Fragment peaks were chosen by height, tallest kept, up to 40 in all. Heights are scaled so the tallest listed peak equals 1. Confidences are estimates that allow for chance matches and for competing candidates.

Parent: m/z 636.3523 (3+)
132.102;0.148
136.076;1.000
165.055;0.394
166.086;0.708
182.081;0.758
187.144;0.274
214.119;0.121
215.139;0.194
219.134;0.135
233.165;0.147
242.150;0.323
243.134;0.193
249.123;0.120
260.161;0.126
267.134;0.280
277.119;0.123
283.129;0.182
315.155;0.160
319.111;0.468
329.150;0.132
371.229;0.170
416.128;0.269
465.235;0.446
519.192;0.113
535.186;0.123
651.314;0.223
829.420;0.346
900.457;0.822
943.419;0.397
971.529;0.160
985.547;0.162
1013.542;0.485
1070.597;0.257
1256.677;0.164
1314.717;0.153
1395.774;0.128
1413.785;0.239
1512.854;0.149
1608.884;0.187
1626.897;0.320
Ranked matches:
1) ELKWVSSSLRQVVNVY | 90%
Modified residues: none
Mass error: +2.0 ppm
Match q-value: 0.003
Order taken from the database: E1-L2, W4-Q11
Ions assigned: imm(Y) at 136.076 | y1 at 182.081 | int VN at 214.119 | a2 at 215.139 | b2 at 243.134 | b3 at 371.229 | b11 at 1314.717 | b12-H2O at 1395.774 | b12 at 1413.785 | b13 at 1512.854 | b14-H2O at 1608.884 | b14 at 1626.897

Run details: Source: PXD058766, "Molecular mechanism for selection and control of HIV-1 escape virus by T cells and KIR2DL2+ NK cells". The study's record names Homo sapiens and Human immunodeficiency virus 1. Sample details: strain: CD4.221-C*12:02; material: B lymphoblastoid cells; treatment: HIV-1 NL4-3 PolV472A infection; genotype: virus Pol V472A mutant; time: 3 days post infection; extract: HLA class I peptides (W6/32 immunoprecipitation); fraction: even fraction pool. The spectra come from peptides that were not subjected to protease digestion. These spectra were measured on Q Exactive HF.